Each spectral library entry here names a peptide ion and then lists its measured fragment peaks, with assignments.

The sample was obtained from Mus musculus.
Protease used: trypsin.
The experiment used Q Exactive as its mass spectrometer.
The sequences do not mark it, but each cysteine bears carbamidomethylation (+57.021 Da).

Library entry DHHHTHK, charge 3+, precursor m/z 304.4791
108.0559(2),
110.0715(100) Imm-H,
111.0689(1),
111.1170(4),
122.0713(2),
129.1022(16) y1-H2O,
130.0862(7) y1-NH3,
136.0868(4),
138.0661(2),
147.1126(3) y1,
155.0926(2),
156.0766(7),
164.0635(1),
165.0770(2),
166.0609(2),
167.0925(2),
174.5924(1),
178.0611(1),
180.0766(2),
181.5820(1),
190.0609(2),
193.1078(2),
195.0875(4),
202.1085(2),
204.0767(1),
207.0873(2),
208.0715(2),
211.1187(2) int HT-CO,
221.1028(2) int HT-H2O,
222.0869(2),
225.0979(5) a2,
234.1165(1),
235.0821(2) b2-H2O,
236.0662(5),
239.1135(11) int HT,
247.1299(3) int HH-CO,
252.6370(1) y4-H2O++,
253.0927(12) b2,
254.1294(1),
257.1260(1),
258.0982(5),
260.1329(1),
266.1609(3) y2-H2O,
275.1247(11) int HH,
284.1711(2) y2,
285.1092(2),
302.6459(1),
314.1354(7),
321.1664(1) y5-H2O++,
330.1671(2),
340.1510(3),
355.1145(1),
358.1618(1) int HHT-H2O,
367.2082(1) y3-H2O,
372.1410(7) b3-H2O,
376.1721(2) int HHT,
385.2186(1) y3,
390.1514(4) b3,
394.1721(2),
504.2673(1) y4-H2O
Confidence: very strong, 99%

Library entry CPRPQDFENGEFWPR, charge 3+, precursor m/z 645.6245
102.0553(17) Imm-E,
103.0546(5),
112.0871(4) Imm-R-NH3,
115.0505(4),
115.0868(5),
120.0809(100) Imm-F,
129.1021(4),
130.0652(7),
130.0861(3),
133.0430(15) a1,
140.0817(3),
147.1127(5),
157.0607(5),
159.0916(28) Imm-W,
172.0714(3) int NG,
173.1282(6),
175.0864(4),
175.1189(18) y1,
187.0711(4) int GE,
202.0820(16),
217.1334(32),
226.0819(4),
227.1024(4),
235.1074(6),
245.1281(7),
249.1228(4) int FE-CO,
254.1609(8) y2-H2O,
255.1448(23) y2-NH3,
272.1714(40) y2,
277.1184(5) int FE,
299.1345(4),
301.1144(3) int ENG,
306.1584(6),
341.1451(6) int PQD,
368.6632(11) b6-H2O++,
377.6682(22) b6++,
387.1329(7),
395.1916(4),
397.1644(7) b3-NH3,
414.1914(10) b3,
422.7322(7),
437.2055(5),
441.2233(3) y3-NH3,
458.2508(16) y3,
482.2567(7),
486.2014(9),
594.2992(6) int PRPQD,
599.2851(8),
605.3192(31) y4,
639.3014(5) b5,
682.3446(4),
734.3622(6) y5,
737.3011(6) b6-NH3,
754.3292(51) b6,
791.3823(19) y6,
844.4595(24),
888.4027(6) y7-NH3,
901.3969(11) b7,
905.4249(19) y7,
1002.4468(6) a8,
1017.4438(6) y8-NH3,
1030.4408(7) b8,
1034.4689(7) y8,
1088.5769(3)
Confidence: very strong, 99%

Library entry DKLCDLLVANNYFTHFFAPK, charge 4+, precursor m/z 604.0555
110.0715(27) Imm-H,
120.0810(25) Imm-F,
129.1022(40) y1-H2O,
130.0860(11) y1-NH3,
136.0756(31) Imm-Y,
141.0655(8),
143.1178(17) int VA-CO,
147.1128(24) y1,
169.0603(13),
171.1122(10) int VA,
185.1644(9),
186.0871(28) int AN,
212.0660(14),
226.1182(11) b2-H2O,
226.1546(24) y2-H2O,
229.0929(30) int NN,
239.1131(11) int TH,
244.1285(12) b2,
244.1651(100) y2,
250.1184(17) b4-H2O++,
270.1805(5),
274.1213(8) int LC,
276.0639(11) int CD,
300.1295(10) int ANN,
315.2024(22) y3,
339.2014(10) b3-H2O,
357.2125(13) b3,
386.1808(14) int FTH,
389.1481(32) int LCD,
392.1552(12) int NNY,
401.1449(5),
447.1255(6),
462.2695(11) y4,
502.2304(9) int LCDL,
503.2379(12) int HFFA,
517.2432(12) b4,
533.2522(9) int FTHF,
609.3396(14) y5,
614.2586(7) b5-H2O,
632.2700(36) b5,
658.3209(8),
729.3480(12),
745.3525(42) b6,
746.4011(9) y6,
751.3550(14),
830.4394(7) a7,
847.4442(20) y7,
858.4379(24) b7,
994.5129(25) y8,
1158.5742(8)
Confidence: very strong, 99%

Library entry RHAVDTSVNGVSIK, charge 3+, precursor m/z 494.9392
105.0662(43),
110.0714(27) Imm-H,
112.0872(18) Imm-R-NH3,
120.0809(36),
129.1022(69) y1-H2O,
130.0862(40) y1-NH3,
139.0978(25),
143.1177(13),
147.1127(74) y1,
147.5873(16) b2++,
157.1081(11),
159.1126(35),
169.1081(11),
169.1333(32),
171.0762(27),
172.0715(43) int NG,
173.1284(31),
183.1058(35) b3++,
199.0711(11),
199.1803(17),
218.6423(66),
226.1182(20) int GVS-H2O,
232.6394(20) b4++,
243.1445(10),
244.1293(17) int GVS,
260.1966(25) y2,
271.1396(47) int VNG,
277.1404(17) b2-NH3,
290.1531(89) b5++,
294.1670(58) b2,
323.1352(14),
331.6714(30) b6-H2O++,
337.2091(24) a3,
339.2022(13),
340.1613(32),
340.6770(15) b6++,
341.1447(11),
347.2284(75) y3,
353.1745(15),
358.1717(30) int SVNG,
365.2040(91) b3,
366.1822(35),
375.1868(29) b7-H2O++,
378.9254(16),
436.2778(32) a4,
446.2965(12) y4,
453.2452(10),
464.2724(39) b4,
468.2183(11),
503.3180(39) y5,
579.2993(100) b5,
617.3608(72) y6,
662.3355(21) b6-H2O,
680.3448(15) b6,
716.4302(26) y7,
731.3578(10),
739.3821(20) a7,
749.3674(51) b7-H2O,
760.3575(10),
761.3613(11),
767.3783(35) b7,
803.4592(15) y8,
838.4520(10),
935.4263(10)
Confidence: very strong, 99%

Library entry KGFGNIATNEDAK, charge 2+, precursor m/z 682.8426
101.1076(9) a1,
102.0553(4) Imm-E,
110.0715(18),
120.0807(15) Imm-F,
121.0285(3),
126.0550(11),
129.1022(100) y1-H2O,
130.0862(42) y1-NH3,
136.0756(12),
138.0548(36),
141.1022(5),
147.1126(53) y1,
168.0653(8),
169.0973(5) b2-NH3,
177.1019(7) int GF-CO,
186.0758(3),
186.1236(6) b2,
200.1389(12) y2-H2O,
204.0866(7),
205.0966(7) int GF,
216.0977(9) int TN,
218.1496(72) y2,
231.1490(6),
244.0919(8) int NE,
298.0967(6),
315.1823(7) b3-H2O,
319.1393(6) int FGN,
333.1760(17) y3,
333.1924(5) b3,
460.1668(6) int TNED,
462.2189(8) y4,
487.2295(18) b5-NH3,
504.2555(7) b5,
531.2042(8),
558.3246(7),
576.2612(9) y5,
589.3474(11) a6,
617.3382(15) b6,
677.3065(20) y6,
688.3753(11) b7,
748.3455(36) y7,
789.4209(7) b8,
861.4267(8) y8,
903.4682(5) b9,
975.4673(6) y9,
1032.4948(13) b10,
1147.5317(15) b11,
1236.5789(11) y12
Confidence: very strong, 99%